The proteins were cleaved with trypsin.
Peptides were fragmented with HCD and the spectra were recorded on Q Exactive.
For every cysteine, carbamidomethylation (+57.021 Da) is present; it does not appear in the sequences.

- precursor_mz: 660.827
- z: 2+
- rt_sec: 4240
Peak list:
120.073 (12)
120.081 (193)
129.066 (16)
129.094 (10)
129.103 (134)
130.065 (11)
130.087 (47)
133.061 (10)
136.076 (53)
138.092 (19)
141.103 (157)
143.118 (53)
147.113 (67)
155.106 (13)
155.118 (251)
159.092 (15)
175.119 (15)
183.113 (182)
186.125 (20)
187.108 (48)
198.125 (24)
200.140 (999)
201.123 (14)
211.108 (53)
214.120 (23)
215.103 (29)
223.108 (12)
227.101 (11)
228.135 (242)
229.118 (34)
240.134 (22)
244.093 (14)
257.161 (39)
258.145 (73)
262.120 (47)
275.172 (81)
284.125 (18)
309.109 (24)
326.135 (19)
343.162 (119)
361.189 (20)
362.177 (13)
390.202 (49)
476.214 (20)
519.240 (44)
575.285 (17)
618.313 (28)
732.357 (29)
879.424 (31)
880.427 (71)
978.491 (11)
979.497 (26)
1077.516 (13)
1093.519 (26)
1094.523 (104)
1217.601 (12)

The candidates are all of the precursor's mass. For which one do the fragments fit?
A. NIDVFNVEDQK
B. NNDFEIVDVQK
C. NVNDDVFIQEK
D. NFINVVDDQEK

NIDVFNVEDQK, listed as A.

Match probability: 0.99
Fragment ions: 147.113 = y1; 275.172 = y2; 390.202 = y3; 519.240 = y4; 618.313 = y5; 732.357 = y6; 879.424 = y7; 978.491 = y8; 1093.519 = y9; 228.135 = b2; 343.162 = b3; 129.103 = y1-H2O; 130.087 = y1-NH3; 257.161 = y2-H2O; 258.145 = y2-NH3; 211.108 = b2-NH3; 326.135 = b3-NH3; 200.140 = a2; 186.125 = internal NV-CO; 187.108 = internal DV-CO; 201.123 = internal ID-CO; 214.120 = internal NV; 215.103 = internal DV; 229.118 = internal ID; 244.093 = internal DQ; 262.120 = internal FN; 361.189 = internal VFN; 476.214 = internal DVFN; 120.081 = imm. F